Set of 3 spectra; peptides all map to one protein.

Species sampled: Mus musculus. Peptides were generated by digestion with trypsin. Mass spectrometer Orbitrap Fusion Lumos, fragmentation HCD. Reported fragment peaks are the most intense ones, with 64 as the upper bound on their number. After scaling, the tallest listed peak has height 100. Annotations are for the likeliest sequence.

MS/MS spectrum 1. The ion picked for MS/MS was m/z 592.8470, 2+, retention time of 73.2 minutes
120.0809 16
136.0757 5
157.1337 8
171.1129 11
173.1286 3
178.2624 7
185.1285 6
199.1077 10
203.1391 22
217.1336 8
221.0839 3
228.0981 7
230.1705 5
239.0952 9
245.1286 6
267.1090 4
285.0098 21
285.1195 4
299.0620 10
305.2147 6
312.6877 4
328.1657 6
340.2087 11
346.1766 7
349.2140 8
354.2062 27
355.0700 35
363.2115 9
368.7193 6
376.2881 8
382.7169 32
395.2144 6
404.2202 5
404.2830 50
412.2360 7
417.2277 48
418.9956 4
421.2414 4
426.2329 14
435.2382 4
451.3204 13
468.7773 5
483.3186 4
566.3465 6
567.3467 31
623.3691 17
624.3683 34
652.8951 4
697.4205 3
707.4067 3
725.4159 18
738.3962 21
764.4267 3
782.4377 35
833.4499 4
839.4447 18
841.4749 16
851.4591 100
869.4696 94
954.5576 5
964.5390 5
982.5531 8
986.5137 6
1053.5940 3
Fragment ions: 203.1391 [y2], 404.2830 [b1], 567.3467 [b2], 624.3683 [b3], 725.4159 [b4], 782.4377 [b5], 869.4696 [b6], 982.5531 [b7], 1053.5940 [b8], 185.1285 [y2-18], 707.4067 [b4-18], 764.4267 [b5-18], 851.4591 [b6-18], 964.5390 [b7-18], 376.2881 [a1], 697.4205 [a4], 841.4749 [a6], 954.5576 [a7], 136.0757 [immonium Y], 305.2147 [whole tag]
Proposed sequence: (+304.21)-VYGTGSLAL, probability 99%

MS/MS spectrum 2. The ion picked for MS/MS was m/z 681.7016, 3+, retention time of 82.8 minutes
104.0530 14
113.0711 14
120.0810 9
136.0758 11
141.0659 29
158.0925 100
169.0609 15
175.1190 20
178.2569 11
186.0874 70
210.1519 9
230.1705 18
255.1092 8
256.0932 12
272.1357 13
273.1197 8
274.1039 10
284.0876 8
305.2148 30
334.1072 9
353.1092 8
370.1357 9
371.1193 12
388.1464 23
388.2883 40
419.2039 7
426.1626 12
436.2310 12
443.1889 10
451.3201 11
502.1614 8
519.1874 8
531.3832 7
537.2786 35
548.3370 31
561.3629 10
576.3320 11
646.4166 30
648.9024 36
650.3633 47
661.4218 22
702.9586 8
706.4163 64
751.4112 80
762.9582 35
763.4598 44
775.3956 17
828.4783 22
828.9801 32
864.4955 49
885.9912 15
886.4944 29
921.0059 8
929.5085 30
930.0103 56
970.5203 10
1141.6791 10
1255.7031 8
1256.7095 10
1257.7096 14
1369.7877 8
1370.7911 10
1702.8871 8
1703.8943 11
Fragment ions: 175.1190 [y1], 436.2310 [y3], 537.2786 [y4], 650.3633 [y5], 751.4112 [y6], 864.4955 [y7], 648.9024 [y8(2+)], 706.4163 [y9(2+)], 762.9582 [y10(2+)], 828.4783 [y11(2+)], 885.9912 [y12(2+)], 929.5085 [y13(2+)], 186.0874 [b2], 273.1197 [b3], 388.1464 [b4], 519.1874 [b5], 272.1357 [y2-17], 419.2039 [y3-17], 169.0609 [b2-17], 255.1092 [b3-18], 256.0932 [b3-17], 370.1357 [b4-18], 371.1193 [b4-17], 502.1614 [b5-17], 158.0925 [a2], 274.1039 [int ASD], 334.1072 [int SDM], 548.3370 [int DK(+304.21)], 661.4218 [int IDK(+304.21)], 104.0530 [immonium M], 120.0810 [immonium F], 305.2148 [whole tag], 763.4598 [y10(2+) isotope], 828.9801 [y11(2+) isotope], 886.4944 [y12(2+) isotope], 930.0103 [y13(2+) isotope]
Proposed sequence: NASDMIDK(+304.21)LTLTFNR, probability 99%

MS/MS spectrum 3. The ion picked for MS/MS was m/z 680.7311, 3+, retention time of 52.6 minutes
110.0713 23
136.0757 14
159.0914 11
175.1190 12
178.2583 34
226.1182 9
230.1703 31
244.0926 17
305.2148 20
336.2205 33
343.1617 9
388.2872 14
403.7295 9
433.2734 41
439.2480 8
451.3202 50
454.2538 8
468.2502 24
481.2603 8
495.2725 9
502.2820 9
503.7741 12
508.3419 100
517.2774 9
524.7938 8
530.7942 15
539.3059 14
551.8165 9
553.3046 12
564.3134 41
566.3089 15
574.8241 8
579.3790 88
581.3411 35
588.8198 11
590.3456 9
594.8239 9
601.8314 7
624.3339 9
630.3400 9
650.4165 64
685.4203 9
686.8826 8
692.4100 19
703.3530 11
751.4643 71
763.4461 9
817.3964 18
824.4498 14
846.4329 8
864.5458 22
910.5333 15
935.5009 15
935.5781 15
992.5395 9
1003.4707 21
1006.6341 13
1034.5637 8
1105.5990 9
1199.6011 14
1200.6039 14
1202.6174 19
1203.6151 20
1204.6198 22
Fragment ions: 451.3202 [y1], 508.3419 [y2], 579.3790 [y3], 650.4165 [y4], 751.4643 [y5], 864.5458 [y6], 935.5781 [y7], 692.4100 [b3], 403.7295 [b4(2+)], 935.5009 [b5], 468.2502 [b5(2+)], 1034.5637 [b6], 1105.5990 [b7], 553.3046 [b7(2+)], 588.8198 [b8(2+)], 686.8826 [b10-18(2+)], 244.0926 [int NE], 343.1617 [int NEV], 305.2148 [whole tag]
Proposed sequence: QMK(+304.21)NEVAALTAAGK(+304.21), probability 99%

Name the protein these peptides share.
ATP synthase F(1) complex subunit gamma, mitochondrial (Atp5f1c, Q91VR2).

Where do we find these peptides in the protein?
VYGTGSLAL (68-76), QMKNEVAALTAAGK (113-126), NASDMIDKLTLTFNR (263-277).

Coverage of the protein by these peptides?
Coverage by residue: 38 of 298 (13%).